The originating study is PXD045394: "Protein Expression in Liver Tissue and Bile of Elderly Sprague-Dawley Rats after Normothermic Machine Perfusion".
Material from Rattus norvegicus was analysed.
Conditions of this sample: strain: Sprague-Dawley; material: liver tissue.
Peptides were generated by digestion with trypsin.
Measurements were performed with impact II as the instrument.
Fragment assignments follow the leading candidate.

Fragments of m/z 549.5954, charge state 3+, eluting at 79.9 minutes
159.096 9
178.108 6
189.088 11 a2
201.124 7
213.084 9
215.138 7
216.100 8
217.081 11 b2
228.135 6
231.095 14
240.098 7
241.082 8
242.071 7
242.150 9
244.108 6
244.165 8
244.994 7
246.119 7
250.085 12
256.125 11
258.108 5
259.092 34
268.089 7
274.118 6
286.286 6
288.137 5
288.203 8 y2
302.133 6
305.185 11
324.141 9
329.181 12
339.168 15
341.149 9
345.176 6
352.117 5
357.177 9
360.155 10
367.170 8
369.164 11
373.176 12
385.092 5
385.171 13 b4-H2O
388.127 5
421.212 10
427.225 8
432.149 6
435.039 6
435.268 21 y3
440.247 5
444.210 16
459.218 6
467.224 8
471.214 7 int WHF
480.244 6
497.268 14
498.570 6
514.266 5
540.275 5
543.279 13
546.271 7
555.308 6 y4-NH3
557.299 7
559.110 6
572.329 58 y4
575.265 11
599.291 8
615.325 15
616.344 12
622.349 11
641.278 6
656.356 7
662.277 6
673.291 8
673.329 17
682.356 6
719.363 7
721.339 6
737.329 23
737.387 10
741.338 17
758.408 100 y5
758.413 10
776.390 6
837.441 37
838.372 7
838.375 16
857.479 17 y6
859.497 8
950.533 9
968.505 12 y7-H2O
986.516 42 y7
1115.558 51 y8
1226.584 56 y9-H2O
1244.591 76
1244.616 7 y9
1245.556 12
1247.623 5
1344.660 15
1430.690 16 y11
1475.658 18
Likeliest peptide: ESSVEEEVWHFLR
ID confidence: almost certain
Modifications: none | Monoisotopic mass: 1645.7736 Da | Intensity explained: 33% | Bonds covered: 9 of 12 | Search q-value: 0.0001 | Order not shown by the fragments: E1-S2, S3-V4, L12-R13